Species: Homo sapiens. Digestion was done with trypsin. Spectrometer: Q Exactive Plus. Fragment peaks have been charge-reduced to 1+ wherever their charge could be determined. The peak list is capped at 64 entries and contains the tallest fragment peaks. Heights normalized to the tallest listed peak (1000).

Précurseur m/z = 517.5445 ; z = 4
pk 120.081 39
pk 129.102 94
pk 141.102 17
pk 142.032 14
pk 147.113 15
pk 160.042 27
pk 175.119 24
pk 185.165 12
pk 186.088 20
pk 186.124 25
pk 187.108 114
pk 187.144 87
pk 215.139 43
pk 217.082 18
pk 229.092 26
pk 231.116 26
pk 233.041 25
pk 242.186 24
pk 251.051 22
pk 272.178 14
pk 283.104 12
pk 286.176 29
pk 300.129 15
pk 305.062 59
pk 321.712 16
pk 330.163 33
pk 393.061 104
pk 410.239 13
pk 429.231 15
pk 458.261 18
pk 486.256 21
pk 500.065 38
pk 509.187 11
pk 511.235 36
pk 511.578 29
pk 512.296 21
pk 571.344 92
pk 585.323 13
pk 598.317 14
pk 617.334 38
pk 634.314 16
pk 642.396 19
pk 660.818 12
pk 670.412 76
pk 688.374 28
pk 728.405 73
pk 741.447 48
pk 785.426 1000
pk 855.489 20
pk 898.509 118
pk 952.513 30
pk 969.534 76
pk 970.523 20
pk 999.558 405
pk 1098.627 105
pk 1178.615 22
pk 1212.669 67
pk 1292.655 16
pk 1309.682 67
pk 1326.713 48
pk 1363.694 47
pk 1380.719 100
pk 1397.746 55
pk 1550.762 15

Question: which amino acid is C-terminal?
K (lysine).

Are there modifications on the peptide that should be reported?
None.

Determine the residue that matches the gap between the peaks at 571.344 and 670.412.
The residue mass of valine (V) is 99.068, which matches the gap of 99.068.

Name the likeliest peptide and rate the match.
1. LKSELVANNVTLPAGEQRK [secure]

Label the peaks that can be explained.
147.113: y1; 617.334: y5; 688.374: y6; 785.426: y7; 898.509: y8; 999.558: y9; 1098.627: y10; 1212.669: y11; 1326.713: y12; 1397.746: y13; 242.186: b2; 458.261: b4; 571.344: b5; 286.176: b5^2; 670.412: b6; 741.447: b7; 855.489: b8; 969.534: b9; 585.323: b11^2; 129.102: y1-H2O; 1309.682: y12-NH3; 1380.719: y13-NH3; 952.513: b9-NH3; 186.088: int. AN; 187.144: int. TL-CO; 215.139: int. TL; 217.082: int. SE; 229.092: int. NN; 300.129: int. ANN; 330.163: int. SEL; 429.231: int. SELV

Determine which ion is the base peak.
Assignment for m/z 785.426: y7, i.e. the last 7 residues (PAGEQRK), charge 1+.

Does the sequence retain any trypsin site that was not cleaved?
Cleavage did not occur after K2 and R18; the total is 2.